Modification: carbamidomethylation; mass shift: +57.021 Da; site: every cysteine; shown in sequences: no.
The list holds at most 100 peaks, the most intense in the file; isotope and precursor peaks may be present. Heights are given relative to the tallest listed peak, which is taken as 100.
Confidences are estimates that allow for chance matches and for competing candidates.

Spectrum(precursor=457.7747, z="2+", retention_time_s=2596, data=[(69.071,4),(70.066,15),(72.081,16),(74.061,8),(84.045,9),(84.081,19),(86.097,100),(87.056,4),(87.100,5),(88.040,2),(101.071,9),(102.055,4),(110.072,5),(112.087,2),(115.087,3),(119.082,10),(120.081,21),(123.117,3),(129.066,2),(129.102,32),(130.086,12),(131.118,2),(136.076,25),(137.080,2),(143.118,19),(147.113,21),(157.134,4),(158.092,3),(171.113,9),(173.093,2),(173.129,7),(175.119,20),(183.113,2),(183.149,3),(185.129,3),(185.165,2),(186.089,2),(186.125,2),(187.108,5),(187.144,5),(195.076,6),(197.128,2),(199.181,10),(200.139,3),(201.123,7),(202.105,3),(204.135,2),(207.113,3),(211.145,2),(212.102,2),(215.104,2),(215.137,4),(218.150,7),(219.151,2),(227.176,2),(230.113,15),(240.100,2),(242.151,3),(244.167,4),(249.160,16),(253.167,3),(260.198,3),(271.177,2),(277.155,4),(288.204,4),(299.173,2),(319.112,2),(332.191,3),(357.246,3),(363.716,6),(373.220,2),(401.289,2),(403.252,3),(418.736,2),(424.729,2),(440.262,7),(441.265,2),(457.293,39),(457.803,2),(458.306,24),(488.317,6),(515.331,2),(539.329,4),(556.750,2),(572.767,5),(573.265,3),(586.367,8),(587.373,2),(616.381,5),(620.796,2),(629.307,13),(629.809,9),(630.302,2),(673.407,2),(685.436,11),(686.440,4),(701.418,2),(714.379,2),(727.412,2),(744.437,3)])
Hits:
#1 TQVANLLR: 0.99
Mods: none
Calculated monoisotopic mass: 913.5345 Da
Explained intensity: 32%
Bonds covered: 6 of 7
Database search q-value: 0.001
Peak labels: 86.10 imm L/I; 175.12 y_1; 72.08 imm V; 230.11 b_2; 685.44 y_6; 101.07 imm Q; 84.05 imm Q-NH3; 74.06 a_1; 586.37 y_5; 87.10 imm L/I 13C; 87.06 imm N; 288.20 y_2; 686.44 y_6 13C; 158.09 y_1-NH3; 212.10 b_2-H2O; 587.37 y_5 13C; 112.09 imm R-NH3; 271.18 y_2-NH3; 401.29 y_3; 299.17 int. QVA; 515.33 y_4

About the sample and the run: Digestion of the proteins employed trypsin. Recorded with HCD fragmentation (instrument: Q Exactive HF-X).